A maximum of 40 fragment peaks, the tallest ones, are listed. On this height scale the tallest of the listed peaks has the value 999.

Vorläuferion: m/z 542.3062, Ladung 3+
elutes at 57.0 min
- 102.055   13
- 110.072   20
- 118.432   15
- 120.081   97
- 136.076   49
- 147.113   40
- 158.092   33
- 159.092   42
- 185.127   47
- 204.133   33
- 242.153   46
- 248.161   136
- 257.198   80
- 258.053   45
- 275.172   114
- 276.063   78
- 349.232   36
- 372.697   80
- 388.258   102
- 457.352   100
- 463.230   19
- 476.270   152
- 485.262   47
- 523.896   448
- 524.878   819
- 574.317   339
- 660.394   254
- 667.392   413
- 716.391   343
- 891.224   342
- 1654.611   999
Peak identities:
147.113,y1
204.133,y2
275.172,y3
388.258,y4
574.317,y6
716.391,y8
185.127,b2
667.392,b6
102.055,imm E
159.092,imm W
Likeliest peptide: ALKPAWIEAAGELAGK
Estimated probability: 0.99
Modifications: none; Molecular formula: C75H121N19O21; Intensity explained: 28%; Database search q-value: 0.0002; Precursor neutral mass: 1623.897 Da; Stretches of unproven order: A1-L2, K3-W6, I7-E8, G11-E12

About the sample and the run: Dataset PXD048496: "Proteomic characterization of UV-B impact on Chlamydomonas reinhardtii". Sample source (organism): Chlamydomonas reinhardtii. Sample details: material: cells, membrane-enriched pellet; treatment: UV-B; time: 16 h; medium: High Salt Medium. The peptides result from digestion with trypsin. The mass spectrometer was Q Exactive HF.